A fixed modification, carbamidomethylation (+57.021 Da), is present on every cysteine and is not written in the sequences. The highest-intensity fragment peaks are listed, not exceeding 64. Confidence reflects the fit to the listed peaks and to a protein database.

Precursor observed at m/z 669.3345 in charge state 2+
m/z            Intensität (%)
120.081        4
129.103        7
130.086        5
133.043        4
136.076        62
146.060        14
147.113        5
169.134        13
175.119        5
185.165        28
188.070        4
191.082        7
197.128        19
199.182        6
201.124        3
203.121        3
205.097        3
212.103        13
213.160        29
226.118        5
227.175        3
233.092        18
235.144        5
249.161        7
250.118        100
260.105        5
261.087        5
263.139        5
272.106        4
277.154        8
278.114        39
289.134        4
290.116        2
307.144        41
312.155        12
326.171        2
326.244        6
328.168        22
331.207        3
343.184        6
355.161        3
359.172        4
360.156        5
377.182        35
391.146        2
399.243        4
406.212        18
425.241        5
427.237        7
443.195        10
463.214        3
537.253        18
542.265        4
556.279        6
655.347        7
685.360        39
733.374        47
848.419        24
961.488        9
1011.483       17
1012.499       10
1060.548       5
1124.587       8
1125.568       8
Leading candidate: NYVLDPVMVCK (0.99)
Chemical formula: C59H96N14O17S2
Monoisotopic mass: 1336.6519 Da
Mass error: +1.9 ppm
Share of listed intensity explained: 63%
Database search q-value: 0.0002
From protein: pyridoxal kinase (thiD, S6A379)
Location: 101-111
Labelled peaks: 147.113 = y(1) | 307.144 = y(2) | 406.212 = y(3) | 537.253 = y(4) | 733.374 = y(6) | 961.488 = y(8) | 1060.548 = y(9) | 278.114 = b(2) | 377.182 = b(3) | 129.103 = y(1)-H2O | 130.086 = y(1)-NH3 | 289.134 = y(2)-H2O | 290.116 = y(2)-NH3 | 260.105 = b(2)-H2O | 261.087 = b(2)-NH3 | 359.172 = b(3)-H2O | 360.156 = b(3)-NH3 | 250.118 = a(2) | 169.134 = int(PV-CO) | 197.128 = int(PV) | 235.144 = int(YV-CO) | 263.139 = int(YV) | 312.155 = int(DPV) | 326.171 = int(LDP) | 328.168 = int(PVM) | 391.146 = int(MVC) | 425.241 = int(VLDP) | 427.237 = int(PVMV) | 443.195 = int(DPVM) | 133.043 = immonium C(cam) | 136.076 = immonium Y
Apparently also in the isolation window: LVIYYPQEVGR, 2+, precursor 668.87. Ions: 175.119 = y(1) | 213.160 = b(2) | 326.244 = b(3) | 331.207 = y(3) | 685.360 = y(6) | 1011.483 = y(8)

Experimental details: Conditions of this sample: organism: Treponema pedis; material: cell pellet. Digestion: trypsin. Which instrument? Q Exactive.